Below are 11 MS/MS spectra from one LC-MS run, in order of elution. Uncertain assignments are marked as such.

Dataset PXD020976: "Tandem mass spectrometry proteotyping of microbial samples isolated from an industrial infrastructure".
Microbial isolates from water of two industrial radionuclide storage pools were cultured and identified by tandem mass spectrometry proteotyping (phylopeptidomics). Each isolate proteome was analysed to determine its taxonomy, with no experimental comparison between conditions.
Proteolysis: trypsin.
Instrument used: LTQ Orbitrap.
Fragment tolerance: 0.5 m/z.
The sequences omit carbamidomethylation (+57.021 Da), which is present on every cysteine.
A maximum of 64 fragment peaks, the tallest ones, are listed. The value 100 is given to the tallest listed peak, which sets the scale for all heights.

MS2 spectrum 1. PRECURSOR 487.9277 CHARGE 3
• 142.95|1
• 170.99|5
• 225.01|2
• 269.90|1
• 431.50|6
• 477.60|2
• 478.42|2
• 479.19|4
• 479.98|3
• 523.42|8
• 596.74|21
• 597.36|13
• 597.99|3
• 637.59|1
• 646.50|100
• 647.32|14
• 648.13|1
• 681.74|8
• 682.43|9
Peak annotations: y10(2+) (523.42), y11(2+) +F (596.74), y12(2+) +V (646.50), y12(3+) (431.50), y13(2+) +A (681.74), b2 +VA (170.99)
Peptide: VAVFAQGDKAEQAK
Estimated confidence: 0.90
Elemental formula: C64H104N18O21 | Protein match: Large ribosomal subunit protein uL1 (rplA, B2UF70) | Observed mass: 1460.761 Da | Order not fixed by the main ion series: A5-K14

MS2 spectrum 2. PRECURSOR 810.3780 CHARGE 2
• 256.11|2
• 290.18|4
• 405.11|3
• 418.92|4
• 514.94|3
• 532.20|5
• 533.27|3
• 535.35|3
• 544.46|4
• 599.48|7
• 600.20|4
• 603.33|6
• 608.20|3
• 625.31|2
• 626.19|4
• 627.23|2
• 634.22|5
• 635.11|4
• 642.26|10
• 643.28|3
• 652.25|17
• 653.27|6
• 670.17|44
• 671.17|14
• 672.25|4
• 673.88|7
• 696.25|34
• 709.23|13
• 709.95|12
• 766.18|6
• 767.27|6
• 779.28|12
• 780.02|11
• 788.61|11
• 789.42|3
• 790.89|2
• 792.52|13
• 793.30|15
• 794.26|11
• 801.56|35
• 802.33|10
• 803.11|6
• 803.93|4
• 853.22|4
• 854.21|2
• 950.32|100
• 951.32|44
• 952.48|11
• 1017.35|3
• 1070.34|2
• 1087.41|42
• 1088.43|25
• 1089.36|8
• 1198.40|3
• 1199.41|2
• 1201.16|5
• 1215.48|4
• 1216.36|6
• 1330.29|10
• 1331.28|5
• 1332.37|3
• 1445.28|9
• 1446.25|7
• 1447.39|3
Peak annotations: y2 +DR (290.18), y4 +LE (532.20), y5 +A (603.33), y6 +Y (766.18), y7 +S (853.22), y8 +P (950.32), y9 +H (1087.41), y10 +Q (1215.48), y10(2+) (608.20), y11(2+) +M (673.88), y12(2+) +A (709.23), b4 (405.11), b6 +QH (670.17), b7 +P (767.27), b9 +SY (1017.35), y10-NH3 (1198.40), b3-H2O (256.11), b6-H2O (652.25), a6 (642.26), prec-H2O(2+) (801.56), b6 iso1 (671.17), y8 iso1 (951.32), y10-NH3 iso1 (1199.41)
Peptide: TTAMQHPSYALEDR
Estimated confidence: 0.99
Elemental formula: C68H106N20O24S | Observed mass: 1618.741 Da | Order not fixed by the main ion series: L11-E12, D13-R14

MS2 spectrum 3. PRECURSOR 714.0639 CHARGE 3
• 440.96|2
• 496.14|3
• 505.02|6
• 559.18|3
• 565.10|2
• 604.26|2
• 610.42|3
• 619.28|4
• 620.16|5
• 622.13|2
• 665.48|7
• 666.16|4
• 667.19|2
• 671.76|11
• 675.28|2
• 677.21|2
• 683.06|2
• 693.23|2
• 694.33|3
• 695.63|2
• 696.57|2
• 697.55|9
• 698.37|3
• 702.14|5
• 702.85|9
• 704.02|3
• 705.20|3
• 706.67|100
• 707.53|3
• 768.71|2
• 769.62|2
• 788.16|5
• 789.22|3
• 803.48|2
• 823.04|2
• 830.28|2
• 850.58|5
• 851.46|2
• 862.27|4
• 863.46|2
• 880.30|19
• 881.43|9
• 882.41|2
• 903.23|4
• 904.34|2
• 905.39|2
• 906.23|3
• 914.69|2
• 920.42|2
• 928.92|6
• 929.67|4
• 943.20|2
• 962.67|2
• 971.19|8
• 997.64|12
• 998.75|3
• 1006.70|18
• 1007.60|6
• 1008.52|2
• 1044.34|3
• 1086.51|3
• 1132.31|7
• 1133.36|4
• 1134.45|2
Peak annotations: y4 (496.14), y8 (880.30), y11(2+) +NDK (619.28), y18(2+) (1006.70), b6 (675.28), b7 +I (788.16), b8 +D (903.23), b10 +ND (1132.31), b17(2+) (928.92), y8-H2O (862.27), b18(2+) or y18-H2O(2+) (997.64), y8-H2O iso1 (863.46), y8 iso1 (881.43), b8 iso1 (904.34), b10 iso1 (1133.36)
Peptide: KAIQYAIDNDKPSVTIVHK
Estimated confidence: 0.99
Elemental formula: C96H158N26O29 | Protein match: Isocitrate dehydrogenase [NADP] (icd, A0A1C0XDR9) | Observed mass: 2139.170 Da | Order not fixed by the main ion series: A2-A6, N9-D10, P12-T15, I16-V17, H18-K19

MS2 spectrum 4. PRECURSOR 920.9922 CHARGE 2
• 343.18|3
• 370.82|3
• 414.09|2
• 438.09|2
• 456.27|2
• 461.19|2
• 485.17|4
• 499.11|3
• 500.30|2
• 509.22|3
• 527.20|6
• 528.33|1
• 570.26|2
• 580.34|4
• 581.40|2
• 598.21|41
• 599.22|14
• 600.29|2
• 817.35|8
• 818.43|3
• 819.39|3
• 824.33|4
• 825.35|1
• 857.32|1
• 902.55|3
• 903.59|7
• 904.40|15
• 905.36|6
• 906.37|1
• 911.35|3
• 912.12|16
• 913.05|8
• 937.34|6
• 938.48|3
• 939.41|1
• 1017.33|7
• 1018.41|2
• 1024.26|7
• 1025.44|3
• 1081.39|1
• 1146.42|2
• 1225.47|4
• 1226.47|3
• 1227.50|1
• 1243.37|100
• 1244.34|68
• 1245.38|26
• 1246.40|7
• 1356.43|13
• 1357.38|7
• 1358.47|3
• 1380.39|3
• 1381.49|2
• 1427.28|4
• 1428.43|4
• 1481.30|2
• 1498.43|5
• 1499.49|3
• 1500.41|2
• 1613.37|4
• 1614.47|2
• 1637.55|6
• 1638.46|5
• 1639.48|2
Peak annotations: y10 (817.35), y11 +S (904.40), y12 +L (1017.33), y12(2+) (509.22), y14 +PE (1243.37), y15 +L (1356.43), y17 +AA (1498.43), b4 (414.09), b5 +A (485.17), b6 +L (598.21), b8 +PE (824.33), b9 +L (937.34), b10 +S (1024.26), b11 +G (1081.39), b15 (1380.39), b18 +TGV (1637.55), y14-H2O (1225.47), b6-H2O (580.34), a6 (570.26), prec-H2O(2+) (912.12), b6-H2O iso1 (581.40), b6 iso1 (599.22), y10 iso1 (818.43), b8 iso1 (825.35), y11 iso1 (905.36), b9 iso1 (938.48), y12 iso1 (1018.41), b10 iso1 (1025.44), y14 iso1 (1244.34), y15 iso1 (1357.38), b15 iso1 (1381.49), y17 iso1 (1499.49), b18 iso1 (1638.46)
Peptide: VKDAALPELSGGGNATGVGK
Estimated confidence: 0.99
Elemental formula: C78H133N23O28 | Observed mass: 1839.970 Da | Order not fixed by the main ion series: V1-D3, P7-E8, G12-A15, T16-V18, G19-K20

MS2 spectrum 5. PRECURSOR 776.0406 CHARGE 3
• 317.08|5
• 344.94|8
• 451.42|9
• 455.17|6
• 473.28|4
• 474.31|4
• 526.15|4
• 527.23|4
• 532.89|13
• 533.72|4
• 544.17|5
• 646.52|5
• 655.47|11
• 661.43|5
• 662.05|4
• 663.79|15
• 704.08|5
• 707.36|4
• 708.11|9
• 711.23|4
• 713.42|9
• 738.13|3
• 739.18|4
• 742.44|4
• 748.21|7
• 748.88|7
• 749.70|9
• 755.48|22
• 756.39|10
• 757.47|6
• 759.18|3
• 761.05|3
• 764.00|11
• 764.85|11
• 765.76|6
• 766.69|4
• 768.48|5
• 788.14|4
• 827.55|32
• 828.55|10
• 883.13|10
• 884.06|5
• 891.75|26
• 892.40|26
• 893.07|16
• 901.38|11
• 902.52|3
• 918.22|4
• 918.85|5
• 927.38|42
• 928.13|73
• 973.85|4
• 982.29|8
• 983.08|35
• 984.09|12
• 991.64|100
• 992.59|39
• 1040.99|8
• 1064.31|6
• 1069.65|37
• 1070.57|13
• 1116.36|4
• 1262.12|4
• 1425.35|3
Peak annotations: y8 (901.38), y8(2+) (451.42), y9(2+) +Y (532.89), y11(2+) +NI (646.52), y15(2+) (827.55), y16(2+) +E (891.75), y18(2+) +QA (991.64), y19(2+) +V (1040.99), y20(2+) +G (1069.65), b4 (344.94), b5 +Q (473.28), b6 +A (544.17), y16-H2O(2+) (883.13), b5-H2O (455.17), y18-H2O(3+) or b7-H2O (655.47), b14(2+) or y20(3+) (713.42), y17(2+) or b18(2+) (927.38), y8 iso1 (902.52)
Peptide: TSGVQAETGGFNIYPNTDRNGK
Estimated confidence: 0.99
Elemental formula: C98H152N30O36 | Observed mass: 2325.100 Da | Order not fixed by the main ion series: T1-S2, T8-F11, N12-I13, P15-K22

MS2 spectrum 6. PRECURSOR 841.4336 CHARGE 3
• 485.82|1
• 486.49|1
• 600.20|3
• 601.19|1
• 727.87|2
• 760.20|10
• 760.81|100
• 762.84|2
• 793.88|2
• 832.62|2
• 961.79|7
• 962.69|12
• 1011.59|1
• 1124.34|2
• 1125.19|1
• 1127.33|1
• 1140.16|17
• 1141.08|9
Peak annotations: y19(2+) (961.79), y22(2+) +PCV (1140.16), y22(3+) (760.81), b6 (600.20), b6 iso1 (601.19)
Peptide: SGVPCVPGSEGALPEDPKEILATAK
Estimated confidence: 0.60
Observed mass: 2521.279 Da

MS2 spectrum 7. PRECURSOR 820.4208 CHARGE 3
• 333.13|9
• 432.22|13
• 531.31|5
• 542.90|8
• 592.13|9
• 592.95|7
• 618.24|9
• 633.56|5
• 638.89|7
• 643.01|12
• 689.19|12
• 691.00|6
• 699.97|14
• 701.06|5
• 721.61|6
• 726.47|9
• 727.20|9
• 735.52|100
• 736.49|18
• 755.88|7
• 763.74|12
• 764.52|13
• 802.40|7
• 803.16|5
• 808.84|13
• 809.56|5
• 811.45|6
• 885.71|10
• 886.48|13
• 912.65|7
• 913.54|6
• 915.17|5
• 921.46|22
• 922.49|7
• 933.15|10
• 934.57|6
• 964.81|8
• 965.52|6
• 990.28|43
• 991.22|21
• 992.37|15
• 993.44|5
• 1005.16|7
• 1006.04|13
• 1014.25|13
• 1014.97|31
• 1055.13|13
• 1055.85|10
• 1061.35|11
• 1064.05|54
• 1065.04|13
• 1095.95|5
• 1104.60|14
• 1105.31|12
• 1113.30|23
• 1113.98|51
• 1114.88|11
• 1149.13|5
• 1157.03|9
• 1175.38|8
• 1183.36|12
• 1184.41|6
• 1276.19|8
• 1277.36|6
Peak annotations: y3 +VSK (333.13), y4 +V (432.22), y6 +SV (618.24), y7 +A (689.19), y9 +DE (933.15), y10 +G (990.28), y11 +A (1061.35), y12 +N (1175.38), y13(2+) +T (638.89), y16(2+) +QIV (808.84), b9(2+) (542.90), b10 +V (1183.36), b10(2+) (592.13), b11(2+) +T (643.01), b12(2+) +N (699.97), b13(2+) +A (735.52), b14(2+) +G (763.74), b16(2+) +DE (885.71), b17(2+) +A (921.46), b18(2+) +S (964.81), b19(2+) +V (1014.97), b20(2+) +V (1064.05), b21(2+) +V (1113.98), b22(2+) +S (1157.03), b13-H2O(2+) (726.47), b21-H2O(2+) (1104.60), y10 iso1 (991.22), b10 iso1 (1184.41)
Peptide: AM[Oxidation]EEPLRQIVTNAGDEASVVVSK
Estimated confidence: 0.99
Elemental formula: C103H175N29O38S | Observed mass: 2458.241 Da | Order not fixed by the main ion series: A1-R7, Q8-I9, D15-E16

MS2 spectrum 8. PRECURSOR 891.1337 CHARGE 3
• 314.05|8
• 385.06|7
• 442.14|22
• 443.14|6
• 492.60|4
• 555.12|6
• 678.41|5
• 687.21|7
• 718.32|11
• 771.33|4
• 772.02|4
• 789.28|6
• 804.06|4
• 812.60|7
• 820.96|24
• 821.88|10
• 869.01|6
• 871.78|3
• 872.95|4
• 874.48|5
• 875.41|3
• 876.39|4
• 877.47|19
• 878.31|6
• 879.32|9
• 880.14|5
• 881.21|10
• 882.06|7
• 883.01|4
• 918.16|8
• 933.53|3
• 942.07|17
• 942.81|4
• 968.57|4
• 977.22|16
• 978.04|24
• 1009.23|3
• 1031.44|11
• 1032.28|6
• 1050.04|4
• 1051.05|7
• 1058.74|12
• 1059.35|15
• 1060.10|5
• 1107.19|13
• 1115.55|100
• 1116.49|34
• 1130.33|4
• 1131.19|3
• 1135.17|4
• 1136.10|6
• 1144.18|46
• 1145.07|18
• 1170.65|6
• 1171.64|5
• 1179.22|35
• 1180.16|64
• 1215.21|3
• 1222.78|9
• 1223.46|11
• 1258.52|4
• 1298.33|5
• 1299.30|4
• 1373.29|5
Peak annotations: y3 +SAH (314.05), y4 +A (385.06), y5 +G (442.14), y6 +L (555.12), y7 +Y (718.32), y8 +A (789.28), y9 +E (918.16), y10 +I (1031.44), b13(2+) (687.21), b16(2+) +PAV (820.96), b17(2+) +I (877.47), b18(2+) +E (942.07), b19(2+) +A (977.22), b20(2+) +Y (1059.35), b21(2+) +L (1115.55), b22(2+) +G (1144.18), b23(2+) +A (1179.22), b24(2+) +S (1223.46), b25(2+) +A (1258.52), y5 iso1 (443.14), y10 iso1 (1032.28)
Peptide: VIAQGLPHEVQSNPAVIEAYLGASAH
Estimated confidence: 0.90
Elemental formula: C119H187N33O37 | Protein match: ABC transporter ATP-binding protein (lptB_3, A0A1C0XE95) | Observed mass: 2670.379 Da | Order not fixed by the main ion series: V1-N13, P14-V16

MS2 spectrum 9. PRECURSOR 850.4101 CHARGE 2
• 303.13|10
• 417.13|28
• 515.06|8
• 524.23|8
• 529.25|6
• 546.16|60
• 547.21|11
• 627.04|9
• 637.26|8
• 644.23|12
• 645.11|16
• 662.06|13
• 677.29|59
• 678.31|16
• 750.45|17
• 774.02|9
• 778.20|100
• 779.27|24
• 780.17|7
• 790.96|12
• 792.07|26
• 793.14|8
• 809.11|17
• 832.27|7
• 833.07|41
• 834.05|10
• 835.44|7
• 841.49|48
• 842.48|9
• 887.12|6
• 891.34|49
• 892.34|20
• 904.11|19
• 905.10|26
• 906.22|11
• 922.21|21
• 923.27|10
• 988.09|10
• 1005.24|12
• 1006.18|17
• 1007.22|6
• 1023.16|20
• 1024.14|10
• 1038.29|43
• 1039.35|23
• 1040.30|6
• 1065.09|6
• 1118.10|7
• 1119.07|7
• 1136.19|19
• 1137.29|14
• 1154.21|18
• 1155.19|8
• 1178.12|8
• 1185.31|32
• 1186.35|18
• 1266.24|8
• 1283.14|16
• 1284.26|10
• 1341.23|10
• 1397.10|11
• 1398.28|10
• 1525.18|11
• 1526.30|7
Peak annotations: y3 +GAR (303.13), y4 +N (417.13), y5 +E (546.16), y6 +M (677.29), y7 +T (778.20), y8 +L (891.34), y9 +F (1038.29), y10 +F (1185.31), y13(2+) +ANE (750.45), b5 (515.06), b6 +F (662.06), b7 +F (809.11), b8 +L (922.21), b9 +T (1023.16), b10 +M (1154.21), b6-H2O (644.23), b6-NH3 (645.11), b7-NH3 (792.07), b8-NH3 (905.10), b9-H2O (1005.24), b9-NH3 (1006.18), b11-NH3 (1266.24), prec-H2O(2+) (841.49), y5 iso1 (547.21), y6 iso1 (678.31), y7 iso1 (779.27), b7-NH3 iso1 (793.14), y8 iso1 (892.34), b8-NH3 iso1 (906.22), b8 iso1 (923.27), b9-NH3 iso1 (1007.22), b9 iso1 (1024.14), y9 iso1 (1039.35), b10 iso1 (1155.19), y10 iso1 (1186.35)
Peptide: SLANEFFLTMENGAR
Estimated confidence: 0.99
Elemental formula: C74H114N20O24S | Observed mass: 1698.806 Da | Order not fixed by the main ion series: S1-L2, A3-E5, G13-R15

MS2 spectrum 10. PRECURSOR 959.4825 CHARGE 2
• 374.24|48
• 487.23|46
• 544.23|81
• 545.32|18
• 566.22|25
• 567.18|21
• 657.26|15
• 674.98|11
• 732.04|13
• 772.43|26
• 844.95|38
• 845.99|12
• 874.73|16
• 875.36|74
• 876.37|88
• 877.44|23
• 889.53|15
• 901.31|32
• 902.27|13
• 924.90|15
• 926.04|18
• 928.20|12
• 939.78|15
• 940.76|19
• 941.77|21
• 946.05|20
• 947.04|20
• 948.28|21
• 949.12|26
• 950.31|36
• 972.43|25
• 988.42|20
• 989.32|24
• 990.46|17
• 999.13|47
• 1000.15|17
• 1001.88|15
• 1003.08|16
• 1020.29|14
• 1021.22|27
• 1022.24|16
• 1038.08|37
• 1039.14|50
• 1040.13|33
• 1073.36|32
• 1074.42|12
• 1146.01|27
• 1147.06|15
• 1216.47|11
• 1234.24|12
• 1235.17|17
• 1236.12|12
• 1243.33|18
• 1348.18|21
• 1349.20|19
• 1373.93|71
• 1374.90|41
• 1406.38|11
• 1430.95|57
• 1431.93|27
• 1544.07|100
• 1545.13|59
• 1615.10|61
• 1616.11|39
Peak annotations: y3 +AQR (374.24), y4 +L (487.23), y5 +G (544.23), y7 +DL (772.43), y8 +E (901.31), y9 +A (972.43), y10 +T (1073.36), y6 or b6-H2O (657.26), prec-H2O(2+) (950.31), y5 iso1 (545.32), y8 iso1 (902.27), y10 iso1 (1074.42)
Peptide: [Gln->pyro-Glu]-QTVAEYGLTAEDLGLAQR
Estimated confidence: 0.99
Elemental formula: C83H132N22O30 | Observed mass: 1916.950 Da | Order not fixed by the main ion series: Q1-L8, D12-L13, A16-R18

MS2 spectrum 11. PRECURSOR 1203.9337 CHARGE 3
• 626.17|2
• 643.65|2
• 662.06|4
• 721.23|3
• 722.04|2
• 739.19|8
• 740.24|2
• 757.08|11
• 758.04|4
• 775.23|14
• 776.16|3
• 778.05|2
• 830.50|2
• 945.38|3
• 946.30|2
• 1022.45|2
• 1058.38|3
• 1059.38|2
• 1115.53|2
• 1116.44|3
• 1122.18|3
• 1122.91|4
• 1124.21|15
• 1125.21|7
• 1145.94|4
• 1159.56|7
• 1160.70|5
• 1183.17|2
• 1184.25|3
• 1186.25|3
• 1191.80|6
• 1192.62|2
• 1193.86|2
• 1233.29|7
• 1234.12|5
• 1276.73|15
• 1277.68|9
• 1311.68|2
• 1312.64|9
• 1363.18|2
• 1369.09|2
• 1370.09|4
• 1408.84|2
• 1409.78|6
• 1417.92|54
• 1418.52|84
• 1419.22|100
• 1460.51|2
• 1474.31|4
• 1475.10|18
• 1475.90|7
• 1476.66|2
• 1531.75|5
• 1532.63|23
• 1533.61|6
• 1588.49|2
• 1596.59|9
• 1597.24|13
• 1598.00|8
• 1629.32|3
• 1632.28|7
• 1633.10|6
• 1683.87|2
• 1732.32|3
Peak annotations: y7 (830.50), y8 +D (945.38), y14(2+) (778.05), y20(2+) (1124.21), y21(2+) +A (1159.56), y22(2+) +F (1233.29), y24(2+) +AS (1312.64), y26(2+) +PD (1418.52), y27(2+) +L (1475.10), y28(2+) +D (1532.63), y29(2+) +E (1597.24), y30(2+) +A (1632.28), b8 (775.23), b11 +PDA (1058.38), b33(2+) (1732.32), b16-NH3 (1531.75), y23(2+) or b25(2+) (1276.73), b8 iso1 (776.16), y8 iso1 (946.30), b11 iso1 (1059.38)
Peptide: SSATAEDLPDASFAGQQESYLNVLGIDDVLDKIK
Estimated confidence: 0.99
Elemental formula: C157H249N39O58 | Observed mass: 3608.779 Da | Order not fixed by the main ion series: S1-T4, P9-D10, G15-Y20, L21-I26, D28-I33